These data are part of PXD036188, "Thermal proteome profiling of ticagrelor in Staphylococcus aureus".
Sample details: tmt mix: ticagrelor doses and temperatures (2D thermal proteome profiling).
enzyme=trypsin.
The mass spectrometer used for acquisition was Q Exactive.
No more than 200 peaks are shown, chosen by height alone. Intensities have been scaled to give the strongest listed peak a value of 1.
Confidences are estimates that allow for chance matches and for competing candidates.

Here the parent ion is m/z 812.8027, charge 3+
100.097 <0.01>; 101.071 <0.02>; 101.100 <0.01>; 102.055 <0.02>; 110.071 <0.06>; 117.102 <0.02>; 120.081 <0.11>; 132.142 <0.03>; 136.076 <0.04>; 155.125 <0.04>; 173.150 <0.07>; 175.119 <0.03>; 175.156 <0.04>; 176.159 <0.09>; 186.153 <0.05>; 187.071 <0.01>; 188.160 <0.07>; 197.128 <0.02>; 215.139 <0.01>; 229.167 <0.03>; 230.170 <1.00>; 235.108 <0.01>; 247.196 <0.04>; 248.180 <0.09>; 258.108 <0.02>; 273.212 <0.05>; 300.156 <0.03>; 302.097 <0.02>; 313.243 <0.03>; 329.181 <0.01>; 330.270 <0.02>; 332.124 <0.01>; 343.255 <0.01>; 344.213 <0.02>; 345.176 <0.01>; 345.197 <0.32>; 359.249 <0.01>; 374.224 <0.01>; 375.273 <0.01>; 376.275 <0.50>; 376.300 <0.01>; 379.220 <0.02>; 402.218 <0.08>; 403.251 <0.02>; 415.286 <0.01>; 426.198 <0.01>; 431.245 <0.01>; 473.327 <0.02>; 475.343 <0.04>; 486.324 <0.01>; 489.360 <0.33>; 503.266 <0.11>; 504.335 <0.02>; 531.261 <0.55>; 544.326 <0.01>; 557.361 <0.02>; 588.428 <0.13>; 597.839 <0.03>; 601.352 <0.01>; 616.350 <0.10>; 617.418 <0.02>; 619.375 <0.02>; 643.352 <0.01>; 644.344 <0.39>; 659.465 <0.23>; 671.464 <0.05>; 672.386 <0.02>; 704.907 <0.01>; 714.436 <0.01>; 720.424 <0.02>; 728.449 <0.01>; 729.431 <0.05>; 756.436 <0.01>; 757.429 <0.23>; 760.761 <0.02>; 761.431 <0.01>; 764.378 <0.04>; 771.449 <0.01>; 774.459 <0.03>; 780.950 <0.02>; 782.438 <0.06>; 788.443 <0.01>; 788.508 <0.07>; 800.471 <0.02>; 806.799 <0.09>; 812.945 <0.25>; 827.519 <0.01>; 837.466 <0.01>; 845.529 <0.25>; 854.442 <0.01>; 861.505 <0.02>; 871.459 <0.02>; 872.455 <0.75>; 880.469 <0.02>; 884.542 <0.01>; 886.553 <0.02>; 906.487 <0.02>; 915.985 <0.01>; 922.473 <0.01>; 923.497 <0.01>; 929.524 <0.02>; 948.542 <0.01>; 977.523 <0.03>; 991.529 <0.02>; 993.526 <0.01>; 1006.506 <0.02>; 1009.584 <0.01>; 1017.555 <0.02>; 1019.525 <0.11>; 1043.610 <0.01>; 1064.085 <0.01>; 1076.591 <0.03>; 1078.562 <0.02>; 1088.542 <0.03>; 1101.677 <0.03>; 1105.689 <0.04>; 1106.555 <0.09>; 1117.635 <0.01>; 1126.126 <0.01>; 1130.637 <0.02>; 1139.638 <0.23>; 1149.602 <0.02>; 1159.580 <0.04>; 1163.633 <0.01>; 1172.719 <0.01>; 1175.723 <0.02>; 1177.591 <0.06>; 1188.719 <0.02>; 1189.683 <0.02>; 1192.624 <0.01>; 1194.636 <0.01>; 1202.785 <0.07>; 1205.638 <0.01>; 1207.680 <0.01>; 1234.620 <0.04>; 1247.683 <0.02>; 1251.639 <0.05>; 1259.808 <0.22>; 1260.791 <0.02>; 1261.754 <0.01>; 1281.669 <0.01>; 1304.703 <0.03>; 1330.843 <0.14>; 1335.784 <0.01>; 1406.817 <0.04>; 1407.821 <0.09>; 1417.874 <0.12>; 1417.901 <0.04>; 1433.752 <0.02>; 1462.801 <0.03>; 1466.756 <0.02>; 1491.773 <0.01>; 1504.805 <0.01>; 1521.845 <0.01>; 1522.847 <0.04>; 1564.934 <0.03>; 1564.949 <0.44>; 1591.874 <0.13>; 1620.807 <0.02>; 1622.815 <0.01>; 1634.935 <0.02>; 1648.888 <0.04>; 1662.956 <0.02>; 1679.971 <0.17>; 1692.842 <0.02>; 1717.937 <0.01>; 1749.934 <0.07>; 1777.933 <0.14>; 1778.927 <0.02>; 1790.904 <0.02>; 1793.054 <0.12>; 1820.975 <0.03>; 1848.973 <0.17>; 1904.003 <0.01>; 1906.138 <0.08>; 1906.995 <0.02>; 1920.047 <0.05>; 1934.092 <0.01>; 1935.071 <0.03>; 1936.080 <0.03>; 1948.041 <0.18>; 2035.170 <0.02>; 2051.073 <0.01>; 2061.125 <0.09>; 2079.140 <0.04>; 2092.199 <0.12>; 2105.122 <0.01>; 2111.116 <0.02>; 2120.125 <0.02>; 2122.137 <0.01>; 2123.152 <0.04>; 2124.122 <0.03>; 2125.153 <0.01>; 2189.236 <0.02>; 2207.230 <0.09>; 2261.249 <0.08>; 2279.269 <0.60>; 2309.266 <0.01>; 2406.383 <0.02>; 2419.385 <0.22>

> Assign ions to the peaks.
tag ion	230.170
b(6)	872.455
b(3)	531.261
y(1)	376.275
y(11)	1564.949
b(4)	644.344
y(2)	489.360
b(1)	345.197
y(6)	845.529
y(4)	659.465
b(5)	757.429
y(8)	1259.808
b(15)	1948.041
y(12)	1679.971
b(14)	1848.973
b(13)	1777.933
y(9)	1330.843
y(3)	588.428
b(11)	1591.874
y(13)	1793.054
y(10)	1417.874
y(16)	2092.199
a(3)	503.266
imm. F	120.081
b(7)	1019.525
a(4)	616.350
b(16)	2061.125
b(8)	1106.555
p-18^3	806.799
b(2)	402.218
y(14)	1906.138
y(7)	1202.785
y(5)	788.508
a(13)	1749.934
b(9)	1177.591
a(15)	1920.047
a(5)	729.431
b(12)	1648.888
b(10)	1234.620
b(9)-18	1159.580
b(8)-18	1088.542
y(11)-17^2	774.459
a(14)	1820.975
internal GEI	300.156
a(7)	991.529
b(13) iso1	1778.927
a(8)	1078.562
a(9)	1149.602
y(15)	2035.170
b(13)-18^2	880.469
y(12)-17	1662.956
internal GEA	258.108
imm. E	102.055
internal K(+229.16)GE	544.326
a(2)	374.224
internal AGK(+229.16)	486.324
internal GE	187.071
b(14)-18^2	915.985
internal GK(+229.16)GE	601.352
y(6)-18	827.519
b(6)-18	854.442
y(1)-17	359.249
y(15)-17^2	1009.584
internal GK(+229.16)	415.286
internal FS	235.108

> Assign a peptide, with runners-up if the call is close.
(+229.16)-DGEIIDFSAGK(+229.16)GEAVLK(+229.16), probability 0.99

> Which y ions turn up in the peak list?
y1, y2, y3, y4, y5, y6, y7, y8, y9, y10, y11, y12, y13, y14, y15 and y16.